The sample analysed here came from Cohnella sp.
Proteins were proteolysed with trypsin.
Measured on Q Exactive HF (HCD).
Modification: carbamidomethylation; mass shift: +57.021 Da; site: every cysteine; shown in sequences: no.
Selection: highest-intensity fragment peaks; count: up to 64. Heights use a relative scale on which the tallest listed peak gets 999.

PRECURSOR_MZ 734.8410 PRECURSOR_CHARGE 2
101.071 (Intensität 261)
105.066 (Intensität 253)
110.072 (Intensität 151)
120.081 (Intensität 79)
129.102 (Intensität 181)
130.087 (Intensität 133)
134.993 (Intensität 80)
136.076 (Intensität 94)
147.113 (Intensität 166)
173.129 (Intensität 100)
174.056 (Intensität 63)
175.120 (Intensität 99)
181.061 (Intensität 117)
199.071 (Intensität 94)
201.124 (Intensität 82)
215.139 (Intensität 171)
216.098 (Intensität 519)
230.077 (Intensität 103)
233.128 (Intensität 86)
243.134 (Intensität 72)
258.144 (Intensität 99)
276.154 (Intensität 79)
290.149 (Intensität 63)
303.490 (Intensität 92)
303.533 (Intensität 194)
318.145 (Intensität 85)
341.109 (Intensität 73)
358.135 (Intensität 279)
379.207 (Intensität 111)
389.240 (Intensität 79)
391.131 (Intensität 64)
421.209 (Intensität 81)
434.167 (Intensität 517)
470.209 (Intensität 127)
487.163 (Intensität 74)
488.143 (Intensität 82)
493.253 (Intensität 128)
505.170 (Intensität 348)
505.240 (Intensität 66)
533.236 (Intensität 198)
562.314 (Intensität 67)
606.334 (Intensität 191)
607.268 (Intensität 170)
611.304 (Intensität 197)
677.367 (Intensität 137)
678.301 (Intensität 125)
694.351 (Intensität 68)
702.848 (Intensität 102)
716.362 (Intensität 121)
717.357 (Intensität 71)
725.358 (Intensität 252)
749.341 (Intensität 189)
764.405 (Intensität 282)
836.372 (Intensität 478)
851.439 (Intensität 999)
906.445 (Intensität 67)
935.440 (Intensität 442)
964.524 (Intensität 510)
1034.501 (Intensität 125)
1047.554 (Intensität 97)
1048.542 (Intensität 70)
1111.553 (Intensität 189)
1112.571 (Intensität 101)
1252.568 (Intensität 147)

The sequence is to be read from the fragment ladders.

At charge 2+, a precursor m/z of 734.8410 gives a neutral mass of 1467.667 Da.

Start at 19.018 (water plus a proton) and follow the y series from the C-terminus:
y1 175.120: +156.102 = R
y3 379.207: +204.087 = a gap that may be F + G (this step gives no order)
y4 493.253: +114.046 = N
y5 606.334: +113.081 = L/I
y6 677.367: +71.033 = A
y7 764.405: +87.038 = S
y8 851.439: +87.034 = S
y9 964.524: +113.085 = L/I
y10 1111.553: +147.029 = M(+15.99)
Last y ion to MH+: 357.12 = an open gap

b ions, from the N-terminus, starting at a proton (1.007):
b2 230.077: +229.070 = a gap that may be D + N (this step gives no order)
b3 358.135: +128.058 = Q
b4 505.170: +147.035 = M(+15.99)

Partial sequence: <229.070>QM(+15.99)LSSALN<204.087>R. Leu and Ile weigh the same, so both are written L.

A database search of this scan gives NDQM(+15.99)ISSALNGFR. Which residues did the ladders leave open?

Gap 229.070 -> ND (229.070)
Gap 204.087 -> GF (204.090)
Peptide mass: 1467.678 Da (calculated).

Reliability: fairly confident, 90%
Explained peaks: y1 (175.120) | y3 (379.207) | y4 (493.253) | y5 (606.334) | y6 (677.367) | y7 (764.405) | y8 (851.439) | y9 (964.524) | y10 (1111.553) | b2 (230.077) | b3 (358.135) | b4 (505.170) | y10-CH4SO (1047.554) | y11-H2O++ (611.304) | b3-NH3 (341.109) | b4-H2O (487.163) | b4-NH3 (488.143) | precursor-CH4SO++ (702.848) | Q immonium (101.071) | F immonium (120.081)